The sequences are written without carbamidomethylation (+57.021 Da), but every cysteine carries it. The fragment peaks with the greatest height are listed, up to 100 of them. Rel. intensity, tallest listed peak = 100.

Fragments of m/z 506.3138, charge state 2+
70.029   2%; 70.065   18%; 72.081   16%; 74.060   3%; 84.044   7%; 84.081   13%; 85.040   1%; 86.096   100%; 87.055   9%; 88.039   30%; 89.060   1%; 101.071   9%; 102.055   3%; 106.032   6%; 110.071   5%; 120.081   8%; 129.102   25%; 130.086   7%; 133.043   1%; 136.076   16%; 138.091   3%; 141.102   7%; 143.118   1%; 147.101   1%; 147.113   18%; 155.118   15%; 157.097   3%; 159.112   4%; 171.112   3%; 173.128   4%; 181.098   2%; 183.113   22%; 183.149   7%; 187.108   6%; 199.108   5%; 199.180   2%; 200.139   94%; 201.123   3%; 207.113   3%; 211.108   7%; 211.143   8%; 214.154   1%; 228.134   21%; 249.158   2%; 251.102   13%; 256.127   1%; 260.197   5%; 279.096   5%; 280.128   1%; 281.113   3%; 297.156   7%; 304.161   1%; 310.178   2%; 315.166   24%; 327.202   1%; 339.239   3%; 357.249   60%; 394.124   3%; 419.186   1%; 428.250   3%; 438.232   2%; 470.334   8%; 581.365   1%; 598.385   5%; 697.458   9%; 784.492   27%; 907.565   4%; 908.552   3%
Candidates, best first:
  NLSVQIPLK (99%)
Modified residues: none | Cleavages seen: 7 of 8 | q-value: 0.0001 | Species: Helicobacter pylori | Observed mass: 1010.613 Da
Fragment ions: 70.065 -> imm. P; 72.081 -> imm. V; 84.044 -> imm. Q-NH3; 84.081 -> imm. K-NH3; 86.096 -> imm. L/I; 87.055 -> a1; 101.071 -> imm. Q; 129.102 -> y1-H2O; 130.086 -> y1-NH3; 147.113 -> y1; 159.112 -> internal SV-CO; 173.128 -> internal LS-CO; 183.113 -> internal LS-H2O; 183.149 -> internal IP-CO; 187.108 -> internal SV; 200.139 -> a2; 201.123 -> internal LS; 211.108 -> b2-NH3; 211.143 -> internal IP; 228.134 -> b2; 260.197 -> y2; 297.156 -> b3-H2O; 315.166 -> b3; 339.239 -> y3-H2O; 357.249 -> y3; 428.250 -> internal LSVQ; 470.334 -> y4; 581.365 -> y5-NH3; 598.385 -> y5; 697.458 -> y6; 784.492 -> y7

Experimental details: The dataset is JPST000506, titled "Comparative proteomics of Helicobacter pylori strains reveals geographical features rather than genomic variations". Sample details: organism: Helicobacter pylori. Protease for the digest: trypsin.